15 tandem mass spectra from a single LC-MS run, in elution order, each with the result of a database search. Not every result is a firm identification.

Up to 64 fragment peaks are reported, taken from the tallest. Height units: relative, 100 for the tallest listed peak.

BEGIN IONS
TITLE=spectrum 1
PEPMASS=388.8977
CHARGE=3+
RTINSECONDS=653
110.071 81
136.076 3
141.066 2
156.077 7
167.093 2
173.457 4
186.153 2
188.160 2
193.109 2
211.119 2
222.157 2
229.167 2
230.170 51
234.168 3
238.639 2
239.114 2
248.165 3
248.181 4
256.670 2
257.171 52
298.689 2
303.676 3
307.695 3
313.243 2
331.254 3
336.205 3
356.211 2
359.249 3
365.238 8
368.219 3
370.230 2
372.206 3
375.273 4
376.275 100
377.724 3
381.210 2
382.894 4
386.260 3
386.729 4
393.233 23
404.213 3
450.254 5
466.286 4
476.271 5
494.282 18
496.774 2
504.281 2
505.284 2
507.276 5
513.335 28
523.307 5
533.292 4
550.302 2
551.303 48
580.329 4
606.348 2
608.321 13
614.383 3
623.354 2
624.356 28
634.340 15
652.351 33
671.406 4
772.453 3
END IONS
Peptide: not identified
Observed mass: 1163.671 Da

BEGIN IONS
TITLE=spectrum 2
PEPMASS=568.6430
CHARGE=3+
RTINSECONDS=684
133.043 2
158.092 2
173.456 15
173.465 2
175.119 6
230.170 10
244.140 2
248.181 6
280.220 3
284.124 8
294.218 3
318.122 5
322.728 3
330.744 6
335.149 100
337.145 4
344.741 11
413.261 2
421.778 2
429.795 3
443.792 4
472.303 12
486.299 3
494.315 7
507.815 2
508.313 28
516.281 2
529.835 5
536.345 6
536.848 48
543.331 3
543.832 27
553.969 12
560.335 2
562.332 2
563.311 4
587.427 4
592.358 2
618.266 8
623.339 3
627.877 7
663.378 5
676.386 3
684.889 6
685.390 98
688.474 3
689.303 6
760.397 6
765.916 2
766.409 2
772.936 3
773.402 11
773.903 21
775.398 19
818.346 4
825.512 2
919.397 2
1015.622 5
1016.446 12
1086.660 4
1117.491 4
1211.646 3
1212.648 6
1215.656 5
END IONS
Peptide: (+229.16)-K(+229.16)TPTEAPADC(+57.02)R
Certainty: 99%
Taxon: Homo sapiens
Observed mass: 1702.907 Da
What each peak is:
175.12	y1
335.15	y2
618.27	y5
689.30	y6
818.35	y7
919.40	y8
1016.45	y9
1117.49	y10
587.43	b1
294.22	b1^2+
688.47	b2
344.74	b2^2+
443.79	b4^2+
1015.62	b5
508.31	b5^2+
1086.66	b6
543.83	b6^2+
592.36	b7^2+
627.88	b8^2+
685.39	b9^2+
158.09	y1-NH3
318.12	y2-NH3
676.39	b9-H2O^2+
284.12	int PAD
133.04	imm C(cam)
230.17	intact tag

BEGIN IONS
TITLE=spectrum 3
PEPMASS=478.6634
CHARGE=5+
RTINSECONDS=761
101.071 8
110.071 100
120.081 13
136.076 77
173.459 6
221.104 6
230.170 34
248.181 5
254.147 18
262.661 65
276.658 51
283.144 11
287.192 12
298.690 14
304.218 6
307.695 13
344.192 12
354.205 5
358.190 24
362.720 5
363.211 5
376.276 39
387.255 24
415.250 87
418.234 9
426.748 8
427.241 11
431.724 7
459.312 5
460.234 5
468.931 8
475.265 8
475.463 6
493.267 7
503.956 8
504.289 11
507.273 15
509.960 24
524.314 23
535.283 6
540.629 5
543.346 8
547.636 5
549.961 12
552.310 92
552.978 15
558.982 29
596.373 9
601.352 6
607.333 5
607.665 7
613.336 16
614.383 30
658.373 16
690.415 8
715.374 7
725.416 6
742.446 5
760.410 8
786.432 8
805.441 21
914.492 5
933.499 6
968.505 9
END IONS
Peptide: (+229.16)-GQHYFGQK(+229.16)DQQHTK(+229.16)
Certainty: 99%
Taxon: Homo sapiens
Observed mass: 2388.281 Da
What each peak is:
376.28	y1
614.38	y3
307.70	y3^2+
742.45	y4
493.27	y6^2+
509.96	y9^3+
558.98	y10^3+
613.34	y11^3+
287.19	b1
415.25	b2
552.31	b3
276.66	b3^2+
715.37	b4
358.19	b4^2+
431.72	b5^2+
460.23	b6^2+
468.93	b8^3+
760.41	b9^2+
507.27	b9^3+
549.96	b10^3+
459.31	y2-H2O
596.37	y3-H2O
298.69	y3-H2O^2+
725.42	y4-NH3
362.72	y4-H2O^2+
363.21	y4-NH3^2+
426.75	y5-H2O^2+
427.24	y5-NH3^2+
968.51	y6-NH3
535.28	b3-NH3
387.26	a2
524.31	a3
475.27	p-NH3^5+
543.35	int GQK(+229.16)
601.35	int QK(+229.16)D
658.37	int GQK(+229.16)D
690.42	int FGQK(+229.16)
101.07	imm Q
110.07	imm H
120.08	imm F
136.08	imm Y
230.17	intact tag
475.46	p-NH3^5+ 13C

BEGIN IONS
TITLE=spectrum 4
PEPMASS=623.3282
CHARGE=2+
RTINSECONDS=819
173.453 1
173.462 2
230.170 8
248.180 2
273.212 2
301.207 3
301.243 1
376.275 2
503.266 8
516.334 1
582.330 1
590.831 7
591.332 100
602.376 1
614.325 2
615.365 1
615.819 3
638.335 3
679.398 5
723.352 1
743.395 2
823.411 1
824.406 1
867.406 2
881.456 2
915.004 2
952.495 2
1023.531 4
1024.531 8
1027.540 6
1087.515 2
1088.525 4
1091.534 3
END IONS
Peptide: (+229.16)-ASDYGM(+15.99)K(+229.16)
Certainty: 90%
Taxon: Homo sapiens
Observed mass: 1244.642 Da
What each peak is:
376.28	y1
743.40	y4
301.21	b1
503.27	b3
723.35	b5
516.33	y3-CH4SO
679.40	y4-CH4SO
881.46	y6-CH4SO
273.21	a1
591.33	p-CH4SO^2+
614.33	p-H2O^2+
230.17	intact tag

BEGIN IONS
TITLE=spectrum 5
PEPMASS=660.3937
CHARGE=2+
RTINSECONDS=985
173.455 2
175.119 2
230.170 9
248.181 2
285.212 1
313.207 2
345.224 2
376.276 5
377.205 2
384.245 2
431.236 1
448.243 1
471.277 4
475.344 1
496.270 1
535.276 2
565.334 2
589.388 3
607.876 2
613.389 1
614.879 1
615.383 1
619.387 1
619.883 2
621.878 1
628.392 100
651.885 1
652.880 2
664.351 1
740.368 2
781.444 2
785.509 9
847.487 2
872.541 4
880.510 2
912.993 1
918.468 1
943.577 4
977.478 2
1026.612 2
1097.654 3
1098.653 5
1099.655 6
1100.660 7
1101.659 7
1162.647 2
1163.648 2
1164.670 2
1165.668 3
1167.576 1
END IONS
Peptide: (+229.16)-M(+15.99)ASPVNVK(+229.16)
Certainty: 90%
Taxon: Homo sapiens
Observed mass: 1318.773 Da
What each peak is:
376.28	y1
475.34	y2
589.39	y3
785.51	y5
872.54	y6
943.58	y7
377.21	b1
448.24	b2
535.28	b3
384.25	b2-CH4SO
471.28	b3-CH4SO
781.44	b6-CH4SO
880.51	b7-CH4SO
628.39	p-CH4SO^2+
651.89	p-NH3^2+
230.17	intact tag
Probably co-isolated: (+229.16)-SSPYPTDVAR (2+, m/z 661.35): y1 175.12, y3 345.22, b4 664.35, y8 918.47, b7 977.48

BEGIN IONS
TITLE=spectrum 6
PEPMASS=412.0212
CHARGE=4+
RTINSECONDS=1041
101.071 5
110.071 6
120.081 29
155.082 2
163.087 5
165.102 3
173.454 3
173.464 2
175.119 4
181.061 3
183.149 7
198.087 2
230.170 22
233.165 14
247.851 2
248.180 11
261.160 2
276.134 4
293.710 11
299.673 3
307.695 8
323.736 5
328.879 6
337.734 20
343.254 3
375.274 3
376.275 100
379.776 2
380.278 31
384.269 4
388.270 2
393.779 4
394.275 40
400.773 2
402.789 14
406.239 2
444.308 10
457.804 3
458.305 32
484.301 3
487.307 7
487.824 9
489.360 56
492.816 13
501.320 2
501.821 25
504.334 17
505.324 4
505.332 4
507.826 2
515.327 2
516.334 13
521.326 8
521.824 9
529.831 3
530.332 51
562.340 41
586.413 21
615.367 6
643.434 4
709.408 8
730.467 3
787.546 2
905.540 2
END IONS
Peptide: (+229.16)-K(+229.16)SIQSGPLK(+229.16)
Certainty: 99%
Taxon: Homo sapiens
Observed mass: 1644.056 Da
What each peak is:
376.28	y1
489.36	y2
586.41	y3
293.71	y3^2+
643.43	y4
730.47	y5
337.73	b2^2+
787.55	b3
394.28	b3^2+
458.31	b4^2+
501.82	b5^2+
530.33	b6^2+
492.82	b5-H2O^2+
521.33	b6-H2O^2+
521.82	b6-NH3^2+
155.08	int GP
101.07	imm Q
230.17	intact tag

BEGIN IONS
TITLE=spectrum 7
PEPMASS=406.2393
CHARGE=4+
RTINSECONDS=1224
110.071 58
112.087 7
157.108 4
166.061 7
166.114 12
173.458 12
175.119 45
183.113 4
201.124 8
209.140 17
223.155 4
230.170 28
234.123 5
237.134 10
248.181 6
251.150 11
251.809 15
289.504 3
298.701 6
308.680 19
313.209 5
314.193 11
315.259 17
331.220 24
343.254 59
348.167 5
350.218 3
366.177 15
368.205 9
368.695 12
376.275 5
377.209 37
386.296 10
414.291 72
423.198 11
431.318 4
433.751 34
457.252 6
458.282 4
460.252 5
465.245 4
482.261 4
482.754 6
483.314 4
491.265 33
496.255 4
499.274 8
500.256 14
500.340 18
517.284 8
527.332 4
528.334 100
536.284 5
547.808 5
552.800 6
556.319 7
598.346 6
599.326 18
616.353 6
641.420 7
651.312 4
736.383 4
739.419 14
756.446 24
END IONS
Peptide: (+229.16)-LANIDIHVADRR
Certainty: 99%
Taxon: Homo sapiens
Observed mass: 1620.928 Da
What each peak is:
175.12	y1
331.22	y2
166.11	y2^2+
517.28	y4
616.35	y5
308.68	y5^2+
377.21	y6^2+
251.81	y6^3+
433.75	y7^2+
289.50	y7^3+
491.27	y8^2+
547.81	y9^2+
343.25	b1
414.29	b2
528.33	b3
641.42	b4
756.45	b5
157.11	y1-H2O
313.21	y2-H2O
314.19	y2-NH3
499.27	y4-H2O
500.26	y4-NH3
598.35	y5-H2O
599.33	y5-NH3
736.38	y6-NH3
368.21	y6-H2O^2+
368.70	y6-NH3^2+
482.26	y8-H2O^2+
482.75	y8-NH3^2+
739.42	b5-NH3
315.26	a1
386.30	a2
500.34	a3
209.14	int HV-CO
223.16	int IH-CO
237.13	int HV
251.15	int IH
350.22	int IHV
366.18	int DIH
423.20	int HVAD
465.25	int DIHV
110.07	imm H
112.09	imm R-NH3
230.17	intact tag

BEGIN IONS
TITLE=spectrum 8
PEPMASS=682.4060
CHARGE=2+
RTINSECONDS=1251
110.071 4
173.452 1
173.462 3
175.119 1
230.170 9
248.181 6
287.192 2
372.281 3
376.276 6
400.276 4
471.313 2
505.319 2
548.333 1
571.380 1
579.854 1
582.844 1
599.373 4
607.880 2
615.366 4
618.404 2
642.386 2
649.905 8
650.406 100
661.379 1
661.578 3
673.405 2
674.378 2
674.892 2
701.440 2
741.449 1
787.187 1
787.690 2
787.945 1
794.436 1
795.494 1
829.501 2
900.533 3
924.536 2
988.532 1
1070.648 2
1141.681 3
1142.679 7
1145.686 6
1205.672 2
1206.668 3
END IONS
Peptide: (+229.16)-GIAQM(+15.99)LEK(+229.16)
Certainty: 90%
Taxon: Homo sapiens
Observed mass: 1362.797 Da
What each peak is:
376.28	y1
505.32	y2
618.40	y3
287.19	b1
400.28	b2
471.31	b3
599.37	b4
988.53	b7
701.44	y4-CH4SO
829.50	y5-CH4SO
900.53	y6-CH4SO
795.49	b6-CH4SO
924.54	b7-CH4SO
372.28	a2
571.38	a4
650.41	p-CH4SO^2+
673.41	p-H2O^2+
230.17	intact tag

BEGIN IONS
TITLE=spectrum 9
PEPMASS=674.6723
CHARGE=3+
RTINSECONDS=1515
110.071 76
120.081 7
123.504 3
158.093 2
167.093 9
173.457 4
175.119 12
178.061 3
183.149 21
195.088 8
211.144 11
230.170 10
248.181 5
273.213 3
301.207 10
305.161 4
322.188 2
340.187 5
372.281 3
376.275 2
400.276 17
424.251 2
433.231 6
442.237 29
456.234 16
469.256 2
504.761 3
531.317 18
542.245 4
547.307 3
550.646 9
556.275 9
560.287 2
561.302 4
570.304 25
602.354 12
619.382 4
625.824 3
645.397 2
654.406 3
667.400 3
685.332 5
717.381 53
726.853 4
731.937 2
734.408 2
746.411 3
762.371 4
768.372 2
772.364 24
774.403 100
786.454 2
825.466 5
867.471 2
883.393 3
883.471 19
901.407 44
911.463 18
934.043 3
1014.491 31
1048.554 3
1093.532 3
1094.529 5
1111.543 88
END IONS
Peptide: (+229.16)-AVMADGHPLESDTFFR
Certainty: 99%
Taxon: Homo sapiens
Observed mass: 2020.995 Da
What each peak is:
175.12	y1
322.19	y2
469.26	y3
570.30	y4
685.33	y5
772.36	y6
901.41	y7
1014.49	y8
1111.54	y9
556.28	y9^2+
301.21	b1
400.28	b2
531.32	b3
602.35	b4
717.38	b5
774.40	b6
911.46	b7
456.23	b7^2+
504.76	b8^2+
561.30	b9^2+
625.82	b10^2+
726.85	b12^2+
158.09	y1-NH3
305.16	y2-NH3
883.39	y7-H2O
1093.53	y9-H2O
768.37	b13-H2O^2+
273.21	a1
372.28	a2
746.41	a6
883.47	a7
167.09	int GH-CO
183.15	int PL-CO
195.09	int GH
211.14	int PL
340.19	int PLE
542.25	int PLESD
110.07	imm H
120.08	imm F
230.17	intact tag

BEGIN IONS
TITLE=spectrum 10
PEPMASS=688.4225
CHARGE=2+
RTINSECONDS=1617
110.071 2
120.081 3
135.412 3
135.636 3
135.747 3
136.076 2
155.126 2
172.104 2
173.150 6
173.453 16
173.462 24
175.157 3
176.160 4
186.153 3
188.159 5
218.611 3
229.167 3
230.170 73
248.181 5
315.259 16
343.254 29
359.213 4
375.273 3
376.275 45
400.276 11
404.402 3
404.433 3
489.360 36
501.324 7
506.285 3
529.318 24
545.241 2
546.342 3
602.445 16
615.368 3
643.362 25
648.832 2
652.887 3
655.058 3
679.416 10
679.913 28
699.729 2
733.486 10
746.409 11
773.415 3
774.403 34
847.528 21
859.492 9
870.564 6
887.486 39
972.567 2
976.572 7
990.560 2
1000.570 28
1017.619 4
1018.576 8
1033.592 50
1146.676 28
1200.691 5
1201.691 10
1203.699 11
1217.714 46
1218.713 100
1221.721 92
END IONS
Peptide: (+229.16)-LGENMILK(+229.16)
Certainty: 99%
Taxon: Homo sapiens
Observed mass: 1374.830 Da
What each peak is:
376.28	y1
489.36	y2
602.45	y3
733.49	y4
847.53	y5
976.57	y6
1033.59	y7
343.25	b1
400.28	b2
529.32	b3
643.36	b4
774.40	b5
887.49	b6
1000.57	b7
315.26	a1
501.32	a3
615.37	a4
746.41	a5
859.49	a6
679.42	p-H2O^2+
679.91	p-NH3^2+
230.17	intact tag

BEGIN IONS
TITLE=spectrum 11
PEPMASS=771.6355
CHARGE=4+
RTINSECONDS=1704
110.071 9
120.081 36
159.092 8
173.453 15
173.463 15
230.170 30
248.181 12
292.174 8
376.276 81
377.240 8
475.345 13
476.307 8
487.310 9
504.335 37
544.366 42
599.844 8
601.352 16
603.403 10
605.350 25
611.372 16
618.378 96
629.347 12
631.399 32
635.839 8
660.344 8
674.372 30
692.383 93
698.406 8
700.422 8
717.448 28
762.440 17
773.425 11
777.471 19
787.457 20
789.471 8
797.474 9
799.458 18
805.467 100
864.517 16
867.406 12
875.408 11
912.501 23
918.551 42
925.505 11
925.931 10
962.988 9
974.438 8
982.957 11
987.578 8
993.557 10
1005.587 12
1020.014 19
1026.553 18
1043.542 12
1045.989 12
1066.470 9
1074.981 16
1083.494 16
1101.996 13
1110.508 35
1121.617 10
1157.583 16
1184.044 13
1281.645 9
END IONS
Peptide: (+229.16)-FVESILSNNTTDDHC(+57.02)QEFVNQK(+229.16)
Certainty: 99%
Taxon: Homo sapiens
Observed mass: 3082.513 Da
What each peak is:
376.28	y1
504.34	y2
618.38	y3
717.45	y4
864.52	y5
993.56	y6
1121.62	y7
1281.65	y8
875.41	y12^2+
925.93	y13^2+
982.96	y14^2+
1083.49	y16^2+
377.24	b1
476.31	b2
605.35	b3
692.38	b4
805.47	b5
918.55	b6
1005.59	b7
1045.99	b16^2+
1110.51	b17^2+
1184.04	b18^2+
487.31	y2-NH3
601.35	y3-NH3
700.42	y4-NH3
974.44	y14-NH3^2+
1074.98	y16-NH3^2+
674.37	b4-H2O
787.46	b5-H2O
987.58	b7-H2O
1102.00	b17-NH3^2+
777.47	a5
110.07	imm H
120.08	imm F
230.17	intact tag

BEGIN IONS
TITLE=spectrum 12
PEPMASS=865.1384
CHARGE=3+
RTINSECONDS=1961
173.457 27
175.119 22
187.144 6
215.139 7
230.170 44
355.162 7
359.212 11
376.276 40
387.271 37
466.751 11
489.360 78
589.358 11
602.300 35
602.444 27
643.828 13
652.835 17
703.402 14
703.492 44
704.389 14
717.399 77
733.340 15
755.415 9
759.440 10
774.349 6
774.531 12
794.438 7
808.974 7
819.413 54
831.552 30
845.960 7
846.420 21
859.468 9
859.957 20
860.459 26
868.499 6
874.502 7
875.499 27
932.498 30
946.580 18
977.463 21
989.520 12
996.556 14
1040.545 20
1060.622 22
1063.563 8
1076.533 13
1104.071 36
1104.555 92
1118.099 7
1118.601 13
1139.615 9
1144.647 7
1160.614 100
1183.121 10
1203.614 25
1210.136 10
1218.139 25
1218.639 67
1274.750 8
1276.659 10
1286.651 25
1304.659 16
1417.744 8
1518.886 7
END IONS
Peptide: (+229.16)-EGADMLMVK(+229.16)PGMPYLDIVR
Certainty: 99%
Taxon: Homo sapiens
Observed mass: 2592.393 Da
What each peak is:
175.12	y1
387.27	y3
875.50	y7
1063.56	y9
1160.61	y10
759.44	y11^2+
808.97	y12^2+
874.50	y13^2+
996.56	y15^2+
1118.10	y18^2+
359.21	b1
602.30	b4
733.34	b5
846.42	b6
977.46	b7
1076.53	b8
717.40	b9^2+
794.44	b11^2+
859.96	b12^2+
1104.07	b16^2+
1210.14	b18^2+
989.52	y8-NH3
859.47	p-NH3^3+
230.17	intact tag
860.46	b12^2+ 13C
1118.60	y18^2+ 13C

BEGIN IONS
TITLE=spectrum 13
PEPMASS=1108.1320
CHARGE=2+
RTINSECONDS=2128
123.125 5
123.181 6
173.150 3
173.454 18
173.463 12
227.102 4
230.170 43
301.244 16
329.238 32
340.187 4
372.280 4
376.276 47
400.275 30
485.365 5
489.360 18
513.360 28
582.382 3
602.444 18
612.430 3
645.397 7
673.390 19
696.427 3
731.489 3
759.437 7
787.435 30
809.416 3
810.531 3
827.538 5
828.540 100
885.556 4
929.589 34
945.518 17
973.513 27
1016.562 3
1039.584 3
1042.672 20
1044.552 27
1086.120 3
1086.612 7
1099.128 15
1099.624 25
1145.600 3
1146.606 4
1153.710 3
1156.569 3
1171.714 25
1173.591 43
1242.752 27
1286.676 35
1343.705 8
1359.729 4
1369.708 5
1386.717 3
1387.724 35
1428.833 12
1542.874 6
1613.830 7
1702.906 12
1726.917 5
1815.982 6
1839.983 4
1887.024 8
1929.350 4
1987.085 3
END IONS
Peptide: (+229.16)-VALC(+57.02)NWAELTPELLK(+229.16)
Certainty: 99%
Taxon: Homo sapiens
Observed mass: 2214.249 Da
What each peak is:
376.28	y1
489.36	y2
602.44	y3
731.49	y4
828.54	y5
929.59	y6
1042.67	y7
1171.71	y8
1242.75	y9
1428.83	y10
1542.87	y11
1702.91	y12
1815.98	y13
1887.02	y14
329.24	b1
400.28	b2
513.36	b3
673.39	b4
787.44	b5
973.51	b6
1044.55	b7
1173.59	b8
1286.68	b9
1387.72	b10
1613.83	b12
1726.92	b13
1839.98	b14
810.53	y5-H2O
1153.71	y8-H2O
1156.57	b8-NH3
1369.71	b10-H2O
301.24	a1
372.28	a2
485.37	a3
645.40	a4
759.44	a5
945.52	a6
1016.56	a7
1145.60	a8
1359.73	a10
1099.13	p-H2O^2+
1099.62	p-NH3^2+
227.10	int PE
340.19	int PEL
230.17	intact tag
1146.61	a8 13C

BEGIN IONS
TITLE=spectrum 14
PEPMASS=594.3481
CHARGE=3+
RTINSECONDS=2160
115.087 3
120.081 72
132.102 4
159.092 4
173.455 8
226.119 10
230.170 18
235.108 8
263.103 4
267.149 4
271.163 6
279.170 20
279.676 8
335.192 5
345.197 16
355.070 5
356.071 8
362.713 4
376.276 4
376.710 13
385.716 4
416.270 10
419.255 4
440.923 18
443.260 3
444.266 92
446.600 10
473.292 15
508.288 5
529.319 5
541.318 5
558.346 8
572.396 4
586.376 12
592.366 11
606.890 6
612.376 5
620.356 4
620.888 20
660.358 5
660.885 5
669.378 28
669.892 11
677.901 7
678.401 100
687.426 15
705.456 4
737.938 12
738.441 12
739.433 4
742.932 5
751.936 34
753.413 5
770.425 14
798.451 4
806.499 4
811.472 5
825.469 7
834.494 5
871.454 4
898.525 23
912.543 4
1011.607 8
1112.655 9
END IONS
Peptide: (+229.16)-DVPQTLK(+229.16)DFFL
Certainty: 99%
Taxon: Homo sapiens
Observed mass: 1780.022 Da
What each peak is:
132.10	y1
279.17	y2
898.53	y5
1011.61	y6
1112.66	y7
345.20	b1
444.27	b2
541.32	b3
669.38	b4
770.43	b5
620.89	b7^2+
678.40	b8^2+
751.94	b9^2+
825.47	b10^2+
612.38	b7-NH3^2+
669.89	b8-NH3^2+
742.93	b9-H2O^2+
416.27	a2
226.12	int PQ
235.11	int DF-CO
263.10	int DF
473.29	int K(+229.16)D
572.40	int TLK(+229.16)
586.38	int LK(+229.16)D
620.36	int K(+229.16)DF
687.43	int TLK(+229.16)D
120.08	imm F
230.17	intact tag

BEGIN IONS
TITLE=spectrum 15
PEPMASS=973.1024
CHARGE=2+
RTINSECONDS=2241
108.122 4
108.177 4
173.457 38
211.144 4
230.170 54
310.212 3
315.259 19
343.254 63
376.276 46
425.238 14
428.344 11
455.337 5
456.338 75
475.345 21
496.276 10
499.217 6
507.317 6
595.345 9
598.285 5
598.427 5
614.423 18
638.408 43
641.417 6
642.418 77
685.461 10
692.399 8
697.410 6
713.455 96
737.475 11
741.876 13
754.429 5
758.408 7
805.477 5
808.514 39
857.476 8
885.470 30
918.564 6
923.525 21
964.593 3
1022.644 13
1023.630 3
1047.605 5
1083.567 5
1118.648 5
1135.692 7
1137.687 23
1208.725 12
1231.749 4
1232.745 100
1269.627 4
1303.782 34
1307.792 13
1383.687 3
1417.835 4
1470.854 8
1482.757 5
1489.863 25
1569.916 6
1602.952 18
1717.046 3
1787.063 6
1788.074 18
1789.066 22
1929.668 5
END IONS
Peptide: (+229.16)-LLWAPLVDAVYVK(+229.16)
Certainty: 99%
Taxon: Homo sapiens
Observed mass: 1944.190 Da
What each peak is:
376.28	y1
475.35	y2
638.41	y3
737.48	y4
808.51	y5
1135.69	y8
1232.75	y9
1303.78	y10
1489.86	y11
1602.95	y12
343.25	b1
456.34	b2
642.42	b3
713.46	b4
1137.69	b8
1208.73	b9
1307.79	b10
1470.85	b11
1569.92	b12
315.26	a1
428.34	a2
614.42	a3
685.46	a4
964.59	p-NH3^2+
211.14	int PL
310.21	int PLV
425.24	int PLVD
496.28	int PLVDA
595.35	int PLVDAV
230.17	intact tag

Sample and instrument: Organism of origin: Homo sapiens. Recorded for this sample: material: sperm from semen; clinical group: normal. Digestion was done with trypsin. Spectra were recorded on Orbitrap Fusion using HCD fragmentation.